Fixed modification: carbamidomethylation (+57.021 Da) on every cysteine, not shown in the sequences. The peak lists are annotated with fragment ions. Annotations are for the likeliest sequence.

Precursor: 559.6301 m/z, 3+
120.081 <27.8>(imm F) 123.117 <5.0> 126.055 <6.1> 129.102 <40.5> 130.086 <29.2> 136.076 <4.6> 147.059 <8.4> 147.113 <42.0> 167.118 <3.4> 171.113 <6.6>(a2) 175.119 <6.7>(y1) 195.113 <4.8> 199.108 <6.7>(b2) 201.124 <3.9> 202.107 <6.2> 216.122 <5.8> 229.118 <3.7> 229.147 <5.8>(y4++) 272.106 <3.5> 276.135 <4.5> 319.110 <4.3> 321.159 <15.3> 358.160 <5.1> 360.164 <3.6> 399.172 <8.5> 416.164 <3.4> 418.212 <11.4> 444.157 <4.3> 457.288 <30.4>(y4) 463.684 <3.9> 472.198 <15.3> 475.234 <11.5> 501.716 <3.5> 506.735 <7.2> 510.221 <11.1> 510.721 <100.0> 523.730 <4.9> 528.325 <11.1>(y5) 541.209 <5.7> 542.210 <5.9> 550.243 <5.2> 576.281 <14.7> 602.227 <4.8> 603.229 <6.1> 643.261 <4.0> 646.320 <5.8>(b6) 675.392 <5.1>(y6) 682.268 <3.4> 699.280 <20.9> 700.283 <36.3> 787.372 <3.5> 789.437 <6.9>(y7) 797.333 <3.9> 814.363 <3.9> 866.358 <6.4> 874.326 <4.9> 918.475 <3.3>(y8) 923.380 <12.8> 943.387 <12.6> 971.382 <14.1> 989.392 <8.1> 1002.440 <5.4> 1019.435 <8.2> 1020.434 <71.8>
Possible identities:
1. TPTAFQLENFAPGKR	0.99
PTMs: none | Molecular formula: C76H117N21O22 | Neutral mass: 1675.868 Da

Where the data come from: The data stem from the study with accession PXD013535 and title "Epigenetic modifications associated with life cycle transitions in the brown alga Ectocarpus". Organism: Ectocarpus siliculosus. Sample conditions: strain: Ec32; material: histones from isolated nuclei; extract: acid-extracted histones, SDS-PAGE gel band, protease digest. Protein cleavage by trypsin. Instrument: Q Exactive HF-X (fragmentation by HCD).